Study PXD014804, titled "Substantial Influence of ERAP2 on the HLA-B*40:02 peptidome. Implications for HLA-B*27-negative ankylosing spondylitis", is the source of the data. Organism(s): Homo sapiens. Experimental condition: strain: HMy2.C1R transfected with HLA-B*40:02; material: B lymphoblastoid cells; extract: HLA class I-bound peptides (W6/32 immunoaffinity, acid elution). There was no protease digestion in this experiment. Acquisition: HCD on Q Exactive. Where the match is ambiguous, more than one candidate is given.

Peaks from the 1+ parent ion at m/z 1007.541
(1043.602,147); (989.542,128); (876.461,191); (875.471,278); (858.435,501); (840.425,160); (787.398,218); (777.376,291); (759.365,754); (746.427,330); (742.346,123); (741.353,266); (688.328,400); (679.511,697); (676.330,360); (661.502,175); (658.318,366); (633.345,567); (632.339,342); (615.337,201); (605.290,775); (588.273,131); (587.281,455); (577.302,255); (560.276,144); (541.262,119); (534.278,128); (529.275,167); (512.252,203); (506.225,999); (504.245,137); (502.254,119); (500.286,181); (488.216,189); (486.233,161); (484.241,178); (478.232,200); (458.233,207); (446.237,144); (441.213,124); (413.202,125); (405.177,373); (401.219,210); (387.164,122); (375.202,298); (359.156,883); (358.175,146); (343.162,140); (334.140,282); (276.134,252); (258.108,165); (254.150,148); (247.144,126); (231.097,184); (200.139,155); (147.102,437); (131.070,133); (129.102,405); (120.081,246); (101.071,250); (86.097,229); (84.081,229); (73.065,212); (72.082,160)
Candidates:
1. TEQFVATVL (confident, 99%)
Modified residues: none
Elemental formula: C46H74N10O15
Calculated monoisotopic mass: 1006.5335 Da
Explained intensity: 45%
Protein's organism: Homo sapiens
Annotation:
| m/z | ion |
|---|---|
| 72.08 | imm(V) |
| 86.10 | imm(L/I) |
| 101.07 | imm(Q) |
| 120.08 | imm(F) |
| 231.10 | b2 |
| 359.16 | b3 |
| 375.20 | int QFV |
| 387.16 | int EQF-H2O |
| 405.18 | int EQF |
| 446.24 | int QFVA |
| 478.23 | a4 |
| 488.22 | b4-H2O |
| 504.25 | int EQFV |
| 506.23 | b4 |
| 587.28 | b5-H2O |
| 605.29 | b5 |
| 658.32 | b6-H2O |
| 676.33 | b6 |
| 759.37 | b7-H2O |
| 777.38 | b7 |
| 858.44 | b8-H2O |